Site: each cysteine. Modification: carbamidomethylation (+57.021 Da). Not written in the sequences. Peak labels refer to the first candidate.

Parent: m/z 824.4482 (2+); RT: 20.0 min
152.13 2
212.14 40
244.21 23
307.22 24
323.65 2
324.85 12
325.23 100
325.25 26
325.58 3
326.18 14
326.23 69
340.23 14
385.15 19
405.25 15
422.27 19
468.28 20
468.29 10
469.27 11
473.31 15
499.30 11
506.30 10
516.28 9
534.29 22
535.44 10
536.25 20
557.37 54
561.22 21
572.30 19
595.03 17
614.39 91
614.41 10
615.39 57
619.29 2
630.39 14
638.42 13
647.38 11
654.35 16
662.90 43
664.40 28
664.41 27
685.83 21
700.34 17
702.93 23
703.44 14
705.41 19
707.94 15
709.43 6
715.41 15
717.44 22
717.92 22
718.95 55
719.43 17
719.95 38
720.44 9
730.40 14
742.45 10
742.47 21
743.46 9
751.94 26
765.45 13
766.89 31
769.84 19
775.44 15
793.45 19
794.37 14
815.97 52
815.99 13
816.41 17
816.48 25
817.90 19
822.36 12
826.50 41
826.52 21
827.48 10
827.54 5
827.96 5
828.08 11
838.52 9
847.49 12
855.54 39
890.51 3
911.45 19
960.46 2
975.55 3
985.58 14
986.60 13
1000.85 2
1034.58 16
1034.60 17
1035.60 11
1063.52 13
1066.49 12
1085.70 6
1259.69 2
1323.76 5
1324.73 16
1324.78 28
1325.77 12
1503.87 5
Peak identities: 557.37 y5 | 614.39 y6 | 742.47 y7 | 855.54 y8 | 1323.76 y12 | 718.95 y13^2 | 212.14 b2 | 325.23 b3 | 422.27 b4 | 664.40 b6 | 793.45 b7 | 1034.60 b9 | 838.52 y8-NH3 | 307.22 b3-H2O | 405.25 b4-NH3 | 534.29 b5-NH3 | 647.38 b6-NH3 | 775.44 b7-H2O | 765.45 a7 | 535.44 b5-NH3 iso1 | 743.46 y7 iso1 | 1035.60 b9 iso1
Assignment: PNLPELELQGPEALK (high, 99%)
Mods: none
Chemical formula: C74H122N18O24
Mass error: -3.7 ppm
Cleavages seen: 8 of 14
Taxon: Saccharomyces cerevisiae

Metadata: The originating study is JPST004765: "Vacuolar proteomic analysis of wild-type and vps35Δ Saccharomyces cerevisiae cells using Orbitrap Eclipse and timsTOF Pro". The sample was prepared from Saccharomyces cerevisiae. Experimental condition: strain: BY4741; material: isolated vacuoles; genotype: wild type; time: stationary phase. The proteins had been digested by trypsin. The fragment scans are low resolution (about ±0.5 m/z).